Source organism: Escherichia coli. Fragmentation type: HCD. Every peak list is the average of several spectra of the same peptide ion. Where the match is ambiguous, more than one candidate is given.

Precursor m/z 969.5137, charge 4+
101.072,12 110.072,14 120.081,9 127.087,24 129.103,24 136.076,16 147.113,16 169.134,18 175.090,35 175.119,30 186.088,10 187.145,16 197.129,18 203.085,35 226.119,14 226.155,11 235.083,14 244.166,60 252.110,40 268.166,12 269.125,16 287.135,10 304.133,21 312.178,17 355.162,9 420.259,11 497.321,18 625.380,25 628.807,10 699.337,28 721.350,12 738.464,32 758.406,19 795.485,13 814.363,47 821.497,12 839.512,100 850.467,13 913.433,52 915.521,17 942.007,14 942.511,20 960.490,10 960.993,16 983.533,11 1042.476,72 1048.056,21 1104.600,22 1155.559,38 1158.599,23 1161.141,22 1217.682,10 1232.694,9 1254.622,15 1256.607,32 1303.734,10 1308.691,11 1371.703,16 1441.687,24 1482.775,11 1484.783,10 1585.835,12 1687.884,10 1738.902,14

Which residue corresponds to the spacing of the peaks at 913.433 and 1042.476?
The gap amounts to 129.043; the matching residue is glutamate (E) at residue mass 129.043.

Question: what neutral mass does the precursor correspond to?
The calculation (m/z − 1.00728) × 4 returns 3874.026 Da.

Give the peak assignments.
- 175.119: y1
- 312.178: y2
- 699.337: y5
- 814.363: y6
- 913.433: y7
- 1042.476: y8
- 1155.559: y9
- 1256.607: y10
- 628.807: y10(2+)
- 1441.687: y12
- 721.350: y12(2+)
- 497.321: b4
- 625.380: b5
- 738.464: b6
- 839.512: b7
- 420.259: b7(2+)
- 1308.691: b11
- 1738.902: b15
- 983.533: b17(2+)
- 1048.056: b18(2+)
- 1104.600: b19(2+)
- 1161.141: b20(2+)
- 1217.682: b21(2+)
- 821.497: b7-H2O
- 186.088: internal-GQ
- 226.119: internal-PQ
- 269.125: internal-GQT-H2O
- 287.135: internal-GQT
- 355.162: internal-PQE
- 101.072: Imm-Q
- 110.072: Imm-H

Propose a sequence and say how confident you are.
RQVIQLTPQEDESTLKVELLIGQTLEVDC(+57.02)NLHR (confidence 99%)

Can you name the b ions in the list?
b4, b5, b6, b7, b11, b15, b17, b18, b19, b20 and b21.

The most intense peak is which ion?
Ion: b7. m/z: 839.512. Corresponds to the first 7 residues (RQVIQLT), charge 1+.

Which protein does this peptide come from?
Ecotin (eco, P23827), residues 42 to 74.